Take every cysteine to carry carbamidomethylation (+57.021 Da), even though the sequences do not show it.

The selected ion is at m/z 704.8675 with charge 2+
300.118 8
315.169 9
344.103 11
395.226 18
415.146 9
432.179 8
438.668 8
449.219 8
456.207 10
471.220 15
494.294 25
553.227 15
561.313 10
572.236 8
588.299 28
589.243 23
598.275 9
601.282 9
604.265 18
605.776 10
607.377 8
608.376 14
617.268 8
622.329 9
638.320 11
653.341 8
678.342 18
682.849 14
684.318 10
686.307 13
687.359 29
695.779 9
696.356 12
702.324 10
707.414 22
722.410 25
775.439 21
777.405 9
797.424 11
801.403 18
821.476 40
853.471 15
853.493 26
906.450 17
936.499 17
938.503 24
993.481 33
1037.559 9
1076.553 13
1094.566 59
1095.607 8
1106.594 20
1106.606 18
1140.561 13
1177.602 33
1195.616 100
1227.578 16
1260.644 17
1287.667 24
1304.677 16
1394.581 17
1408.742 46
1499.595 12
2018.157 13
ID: NVTGTDVDIVFTK, 0.99
Formula: C62H101N15O22
Error: -2.9 ppm
Backbone bonds with an ion: 9 of 12
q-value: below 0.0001
Order taken from the database: N1-V2, F11-K13
Ions assigned: y(3) at 395.226; y(4) at 494.294; y(5) at 607.377; y(6) at 722.410; y(7) at 821.476; y(8) at 936.499; y(9) at 1037.559; y(10) at 1094.566; y(11) at 1195.616; b(3) at 315.169; y(10)-H2O at 1076.553; y(11)-H2O at 1177.602; b(5)-NH3 at 456.207; prec-NH3 2+ at 696.356

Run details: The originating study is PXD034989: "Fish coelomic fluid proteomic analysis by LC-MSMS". Peptides were produced with trypsin as the protease. Spectra were acquired on timsTOF Pro.